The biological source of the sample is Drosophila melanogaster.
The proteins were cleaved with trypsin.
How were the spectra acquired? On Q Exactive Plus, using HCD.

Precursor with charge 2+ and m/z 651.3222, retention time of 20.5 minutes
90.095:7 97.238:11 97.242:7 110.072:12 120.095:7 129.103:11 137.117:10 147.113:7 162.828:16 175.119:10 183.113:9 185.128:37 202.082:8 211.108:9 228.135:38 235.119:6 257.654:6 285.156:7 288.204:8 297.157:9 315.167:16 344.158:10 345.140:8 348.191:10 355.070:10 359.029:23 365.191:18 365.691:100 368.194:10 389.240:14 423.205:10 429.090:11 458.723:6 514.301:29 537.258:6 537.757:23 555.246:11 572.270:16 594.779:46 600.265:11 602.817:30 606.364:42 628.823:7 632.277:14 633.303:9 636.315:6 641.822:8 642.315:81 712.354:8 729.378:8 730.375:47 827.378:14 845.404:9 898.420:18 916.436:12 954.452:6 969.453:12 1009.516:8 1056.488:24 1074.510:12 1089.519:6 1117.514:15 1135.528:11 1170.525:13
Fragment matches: 185.128 -> y(1), 348.191 -> y(2), 514.301 -> y(3), 730.375 -> y(5), 365.691 -> y(5)^2+, 845.404 -> y(6), 423.205 -> y(6)^2+, 916.436 -> y(7), 458.723 -> y(7)^2+, 1074.510 -> y(9), 537.757 -> y(9)^2+, 594.779 -> y(10)^2+, 228.135 -> b(2), 315.167 -> b(3), 572.270 -> b(6), 954.452 -> b(9), 1117.514 -> b(10), 211.108 -> b(2)-NH3, 297.157 -> b(3)-H2O, 368.194 -> b(4)-H2O, 555.246 -> b(6)-NH3, 1089.519 -> a(10), 642.315 -> precursor-H2O^2+, 202.082 -> int. NS, 344.158 -> int. NSAA, 345.140 -> int. SAAD
Leading candidate: INSAADSER[Label:13C(6)15N(4)]YR[Label:13C(6)15N(4)] (prob. 99%)
Calculated mass: 1300.6275 Da | Explained intensity: 56% | Cleavages seen: 9 of 10 | Taxon: Drosophila melanogaster | Observed mass: 1300.630 Da